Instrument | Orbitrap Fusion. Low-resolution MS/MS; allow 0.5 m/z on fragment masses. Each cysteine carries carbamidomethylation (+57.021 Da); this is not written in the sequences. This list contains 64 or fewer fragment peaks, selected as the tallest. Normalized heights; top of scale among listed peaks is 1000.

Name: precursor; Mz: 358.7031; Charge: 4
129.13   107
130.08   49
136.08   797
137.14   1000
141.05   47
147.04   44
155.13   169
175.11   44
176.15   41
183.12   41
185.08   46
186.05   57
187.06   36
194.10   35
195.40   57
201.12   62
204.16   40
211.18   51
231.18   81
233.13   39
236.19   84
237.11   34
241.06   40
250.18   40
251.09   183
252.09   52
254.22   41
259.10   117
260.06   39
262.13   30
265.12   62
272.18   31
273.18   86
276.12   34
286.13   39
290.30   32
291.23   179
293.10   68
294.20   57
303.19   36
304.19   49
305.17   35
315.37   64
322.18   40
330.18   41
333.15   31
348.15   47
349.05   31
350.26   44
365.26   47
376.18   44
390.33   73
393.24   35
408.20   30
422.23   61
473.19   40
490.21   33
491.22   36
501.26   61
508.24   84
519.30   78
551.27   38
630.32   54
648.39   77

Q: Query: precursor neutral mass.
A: The expression (m/z − 1.00728) × 4 evaluates to 1430.783 Da.

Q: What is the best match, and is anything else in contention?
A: LK[Label:13C(6)15N(2)]GQADYEEVK[Label:13C(6)15N(2)]K[Label:13C(6)15N(2)]
Probability correct: 0.99

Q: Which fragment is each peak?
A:
imm. Y 136.08
y1-H2O 137.14
y1 155.13
b2 250.18
y2-H2O 273.18
y2 291.23
y3 390.33
y4 519.30
y5 648.39

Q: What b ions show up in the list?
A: b2.

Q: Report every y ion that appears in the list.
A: y1, y2, y3, y4 and y5.

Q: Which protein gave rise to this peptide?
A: Homeobox protein cut-like 1 (CUX1, P39880), residues 345 to 356.

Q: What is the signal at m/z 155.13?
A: Ion: y1. m/z: 155.13. Corresponds to the last residue (K), charge 1+.